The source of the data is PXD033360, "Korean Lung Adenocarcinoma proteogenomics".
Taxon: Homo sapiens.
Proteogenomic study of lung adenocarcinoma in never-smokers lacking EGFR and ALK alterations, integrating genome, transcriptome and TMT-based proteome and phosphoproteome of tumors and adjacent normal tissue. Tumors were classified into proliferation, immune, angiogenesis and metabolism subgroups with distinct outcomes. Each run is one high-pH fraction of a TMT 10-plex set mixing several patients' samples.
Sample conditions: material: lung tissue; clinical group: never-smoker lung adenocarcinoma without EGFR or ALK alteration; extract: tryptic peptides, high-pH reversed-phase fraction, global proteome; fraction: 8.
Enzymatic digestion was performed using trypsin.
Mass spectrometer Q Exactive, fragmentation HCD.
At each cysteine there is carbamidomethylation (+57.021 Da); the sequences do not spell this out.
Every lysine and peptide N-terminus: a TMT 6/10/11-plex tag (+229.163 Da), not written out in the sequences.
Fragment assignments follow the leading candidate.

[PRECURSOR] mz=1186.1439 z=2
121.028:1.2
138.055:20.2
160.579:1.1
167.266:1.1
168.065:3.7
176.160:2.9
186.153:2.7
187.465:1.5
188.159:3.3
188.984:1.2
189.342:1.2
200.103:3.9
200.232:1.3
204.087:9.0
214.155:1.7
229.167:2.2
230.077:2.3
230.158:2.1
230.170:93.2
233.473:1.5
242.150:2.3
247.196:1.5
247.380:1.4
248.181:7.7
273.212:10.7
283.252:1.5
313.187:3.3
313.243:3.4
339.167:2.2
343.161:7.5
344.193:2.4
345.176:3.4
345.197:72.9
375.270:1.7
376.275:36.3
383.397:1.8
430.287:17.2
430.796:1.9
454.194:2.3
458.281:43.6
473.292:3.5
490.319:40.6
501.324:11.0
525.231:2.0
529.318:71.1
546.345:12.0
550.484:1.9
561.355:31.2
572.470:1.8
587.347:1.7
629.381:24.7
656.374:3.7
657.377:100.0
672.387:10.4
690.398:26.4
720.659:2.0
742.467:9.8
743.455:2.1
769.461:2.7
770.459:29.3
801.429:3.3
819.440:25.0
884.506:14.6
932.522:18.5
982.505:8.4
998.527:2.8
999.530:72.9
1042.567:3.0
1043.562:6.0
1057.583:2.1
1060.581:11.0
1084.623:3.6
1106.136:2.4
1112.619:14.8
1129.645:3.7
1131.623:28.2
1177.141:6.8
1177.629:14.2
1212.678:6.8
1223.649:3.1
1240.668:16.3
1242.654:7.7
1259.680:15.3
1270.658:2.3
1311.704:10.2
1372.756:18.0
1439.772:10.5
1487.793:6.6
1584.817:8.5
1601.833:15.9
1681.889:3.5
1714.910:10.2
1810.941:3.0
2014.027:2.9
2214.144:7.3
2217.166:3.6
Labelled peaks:
  376.275 y1
  490.319 y2
  561.355 y3
  690.398 y4
  819.440 y5
  932.522 y6
  1060.581 y7
  1131.623 y8
  1259.680 y9
  1372.756 y10
  1487.793 y11
  1601.833 y12
  801.429 y12++
  1714.910 y13
  345.197 b1
  458.281 b2
  529.318 b3
  657.377 b4
  770.459 b5
  884.506 b6
  999.530 b7
  1112.619 b8
  1240.668 b9
  1311.704 b10
  1439.772 b11
  1681.889 b13
  1810.941 b14
  473.292 y2-NH3
  672.387 y4-H2O
  1042.567 y7-H2O
  1043.562 y7-NH3
  1242.654 y9-NH3
  1584.817 y12-NH3
  982.505 b7-NH3
  1223.649 b9-NH3
  430.287 a2
  501.324 a3
  629.381 a4
  742.467 a5
  1084.623 a8
  1212.678 a9
  1177.141 p-H2O++
  1177.629 p-NH3++
  200.103 internal-AQ
  214.155 internal-QI-CO
  230.077 internal-ND
  242.150 internal-QI
  313.187 internal-LAQ
  343.161 internal-IND
  230.170 whole tag
Assignment: DLAQINDLQAQLEEANK
Estimated confidence: 99%
Lower-ranked matches: none found
Modified residues: only the fixed ones | Molecular formula: C96[13C]8H173N25[15N]2O35 | Mass error: -2.7 ppm | Matched intensity: 87% | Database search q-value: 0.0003 | Protein: Unconventional myosin-XVIIIa (MYO18A, Q92614) | Residues: 1772-1788 | Neutral mass: 2370.273 Da | Stretches of unproven order: none